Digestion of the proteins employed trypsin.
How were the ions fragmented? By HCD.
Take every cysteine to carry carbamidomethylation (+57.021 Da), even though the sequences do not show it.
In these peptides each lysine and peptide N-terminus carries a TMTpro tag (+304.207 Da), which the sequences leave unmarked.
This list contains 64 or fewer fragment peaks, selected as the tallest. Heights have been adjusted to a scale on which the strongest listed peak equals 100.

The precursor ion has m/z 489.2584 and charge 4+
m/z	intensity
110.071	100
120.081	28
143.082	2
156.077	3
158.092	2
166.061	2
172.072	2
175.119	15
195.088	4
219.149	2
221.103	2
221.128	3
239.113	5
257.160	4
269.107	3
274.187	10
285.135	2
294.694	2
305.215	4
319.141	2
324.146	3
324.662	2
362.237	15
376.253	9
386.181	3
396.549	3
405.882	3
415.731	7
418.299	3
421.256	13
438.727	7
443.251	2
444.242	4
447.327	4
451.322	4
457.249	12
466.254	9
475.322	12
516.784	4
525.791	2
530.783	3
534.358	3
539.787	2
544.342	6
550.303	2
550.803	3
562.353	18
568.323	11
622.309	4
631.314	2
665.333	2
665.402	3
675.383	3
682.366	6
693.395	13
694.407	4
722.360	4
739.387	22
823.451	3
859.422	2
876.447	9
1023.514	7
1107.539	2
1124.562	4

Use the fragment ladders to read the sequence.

Precursor neutral mass is 1953.004 Da (m/z 489.2584, charge state 4+).

Reading the y ions from the C-terminus, with water plus a proton (19.018) as the start:
y1 175.119: +156.101 = R
y2 274.187: +99.068 = V
y3 421.256: +147.069 = F
y4 568.323: +147.067 = F
y5 682.366: +114.043 = N
y6 739.387: +57.021 = G
y7 876.447: +137.060 = H
y8 1023.514: +147.067 = F
y9 1124.562: +101.048 = T
Between the last y ion and the whole peptide (MH+): 829.45 = residues left unassigned

b series, read from the N-terminus, beginning at a proton (1.007):
b1 362.237: +361.230 = G with the terminal +304.21
b2 475.322: +113.085 = L/I
b3 562.353: +87.031 = S
b4 693.395: +131.042 = M

Given the precursor mass, the b ion at 693.395 and the y ion at 1124.562 break bonds that are 137.06 apart: H

The assignment is GLSMHTFHGNFFVR, and calculation gives its mass as 1953.000 Da. These steps cannot tell L from I.

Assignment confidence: 99%
Fragment annotation:
* 175.119 = y1
* 274.187 = y2
* 421.256 = y3
* 568.323 = y4
* 682.366 = y5
* 739.387 = y6
* 876.447 = y7
* 438.727 = y7++
* 1023.514 = y8
* 1124.562 = y9
* 631.314 = y10++
* 362.237 = b1
* 475.322 = b2
* 562.353 = b3
* 693.395 = b4
* 415.731 = b5++
* 466.254 = b6++
* 539.787 = b7++
* 405.882 = b8+++
* 158.092 = y1-NH3
* 257.160 = y2-NH3
* 665.333 = y5-NH3
* 722.360 = y6-NH3
* 859.422 = y7-NH3
* 1107.539 = y9-NH3
* 622.309 = y10-H2O++
* 544.342 = b3-H2O
* 675.383 = b4-H2O
* 457.249 = b6-H2O++
* 530.783 = b7-H2O++
* 447.327 = a2
* 534.358 = a3
* 665.402 = a4
* 172.072 = internal GN
* 195.088 = internal HG
* 221.103 = internal HT-H2O
* 239.113 = internal HT
* 269.107 = internal MH
* 285.135 = internal FH
* 319.141 = internal GNF
* 386.181 = internal HTF
* 110.071 = imm. H
* 120.081 = imm. F
* 305.215 = intact tag